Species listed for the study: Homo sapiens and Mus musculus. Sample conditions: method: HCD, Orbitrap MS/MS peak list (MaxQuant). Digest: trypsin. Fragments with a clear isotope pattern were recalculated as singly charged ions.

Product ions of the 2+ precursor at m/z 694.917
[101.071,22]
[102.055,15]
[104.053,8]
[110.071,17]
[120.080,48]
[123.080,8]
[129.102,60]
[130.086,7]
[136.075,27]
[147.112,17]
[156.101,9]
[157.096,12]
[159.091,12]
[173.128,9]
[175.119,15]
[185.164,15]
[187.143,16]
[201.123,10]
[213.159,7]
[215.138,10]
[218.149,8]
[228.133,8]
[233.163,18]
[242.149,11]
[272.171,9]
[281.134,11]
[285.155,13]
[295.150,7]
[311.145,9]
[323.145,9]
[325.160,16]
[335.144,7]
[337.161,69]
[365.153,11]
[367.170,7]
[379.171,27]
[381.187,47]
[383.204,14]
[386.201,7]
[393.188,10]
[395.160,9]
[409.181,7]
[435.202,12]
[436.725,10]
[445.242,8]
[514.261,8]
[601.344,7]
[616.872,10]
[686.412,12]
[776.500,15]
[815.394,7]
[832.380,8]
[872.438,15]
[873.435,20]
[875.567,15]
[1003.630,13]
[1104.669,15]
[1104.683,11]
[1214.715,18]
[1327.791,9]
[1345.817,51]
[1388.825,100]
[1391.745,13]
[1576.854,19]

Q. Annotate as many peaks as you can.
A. Imm-Q = 101.07 | Imm-F = 120.08 | a1 = 129.10 | y1-NH3 = 130.09 | y1 = 147.11 | b1 = 157.10 | y2-NH3 = 201.12 | y2 = 218.15 | GLA internal = 242.15 | b2 = 285.16 | b3 = 386.20 | b4 = 514.26 | y11++ = 616.87 | y7 = 776.50 | y8 = 875.57 | y9 = 1003.63 | y10 = 1104.68 | y11-H2O = 1214.72 | precursor = 1388.83

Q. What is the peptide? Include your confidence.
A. (carb)-LQTQVFKLGLAK
Confidence: 0.90